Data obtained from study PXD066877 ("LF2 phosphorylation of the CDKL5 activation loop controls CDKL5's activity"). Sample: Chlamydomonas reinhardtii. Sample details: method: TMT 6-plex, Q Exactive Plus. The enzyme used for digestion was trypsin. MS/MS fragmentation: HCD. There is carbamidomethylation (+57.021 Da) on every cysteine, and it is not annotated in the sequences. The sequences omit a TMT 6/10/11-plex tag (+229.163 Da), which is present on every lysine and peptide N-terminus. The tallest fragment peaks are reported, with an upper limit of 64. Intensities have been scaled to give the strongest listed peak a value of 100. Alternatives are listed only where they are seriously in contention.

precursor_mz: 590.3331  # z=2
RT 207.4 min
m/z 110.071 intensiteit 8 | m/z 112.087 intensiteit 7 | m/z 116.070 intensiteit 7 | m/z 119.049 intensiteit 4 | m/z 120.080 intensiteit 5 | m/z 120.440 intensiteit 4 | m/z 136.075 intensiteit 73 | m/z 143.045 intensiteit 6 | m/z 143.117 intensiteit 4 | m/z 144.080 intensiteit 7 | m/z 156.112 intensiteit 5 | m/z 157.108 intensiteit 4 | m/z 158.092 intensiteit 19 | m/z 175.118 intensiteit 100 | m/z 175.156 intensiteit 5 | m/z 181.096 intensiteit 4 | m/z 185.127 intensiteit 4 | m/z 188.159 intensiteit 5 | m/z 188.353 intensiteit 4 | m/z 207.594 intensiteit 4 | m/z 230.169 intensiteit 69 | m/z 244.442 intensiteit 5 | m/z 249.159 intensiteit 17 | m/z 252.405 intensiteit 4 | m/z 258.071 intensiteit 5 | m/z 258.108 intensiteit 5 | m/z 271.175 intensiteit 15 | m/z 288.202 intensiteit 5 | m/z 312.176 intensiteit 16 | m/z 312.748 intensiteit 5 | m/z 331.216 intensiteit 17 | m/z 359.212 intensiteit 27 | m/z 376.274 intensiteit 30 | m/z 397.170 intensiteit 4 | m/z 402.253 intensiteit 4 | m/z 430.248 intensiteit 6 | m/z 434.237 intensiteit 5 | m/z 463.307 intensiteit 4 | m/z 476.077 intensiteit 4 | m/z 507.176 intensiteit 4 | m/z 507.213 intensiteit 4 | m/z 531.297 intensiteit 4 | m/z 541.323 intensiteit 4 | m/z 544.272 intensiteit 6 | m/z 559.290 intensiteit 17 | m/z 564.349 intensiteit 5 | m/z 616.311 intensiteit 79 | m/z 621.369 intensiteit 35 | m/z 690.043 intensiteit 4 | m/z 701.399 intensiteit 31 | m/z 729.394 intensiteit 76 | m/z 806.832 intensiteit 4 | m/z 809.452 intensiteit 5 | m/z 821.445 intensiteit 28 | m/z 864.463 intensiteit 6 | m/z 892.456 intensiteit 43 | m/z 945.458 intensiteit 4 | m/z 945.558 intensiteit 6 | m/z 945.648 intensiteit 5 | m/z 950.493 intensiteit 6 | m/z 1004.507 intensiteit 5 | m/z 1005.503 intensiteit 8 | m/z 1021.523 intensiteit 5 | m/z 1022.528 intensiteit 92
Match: EAEGIYIR (very strong, 99%)
Chemical formula: C50[13C]4H87N12[15N]O16
Monoisotopic mass: 1178.6498 Da
Mass error: +1.5 ppm
Share of listed intensity explained: 67%
Bonds covered: 7 of 7
Protein match: Glucose-1-phosphate adenylyltransferase (CHLRE_13g567950v5, A0A2K3CZF3)
Protein positions: 487-494
Organism: Chlamydomonas reinhardtii
Residues whose order the peaks leave open: none
Fragment annotation:
- 175.118: y1
- 288.202: y2
- 564.349: y4
- 621.369: y5
- 821.445: y7
- 359.212: b1
- 430.248: b2
- 559.290: b3
- 616.311: b4
- 729.394: b5
- 892.456: b6
- 157.108: y1-H2O
- 158.092: y1-NH3
- 271.175: y2-NH3
- 434.237: y3-NH3
- 331.216: a1
- 402.253: a2
- 531.297: a3
- 701.399: a5
- 864.463: a6
- 258.108: AEG internal
- 112.087: imm R-NH3
- 136.075: imm Y
- 230.169: tag ion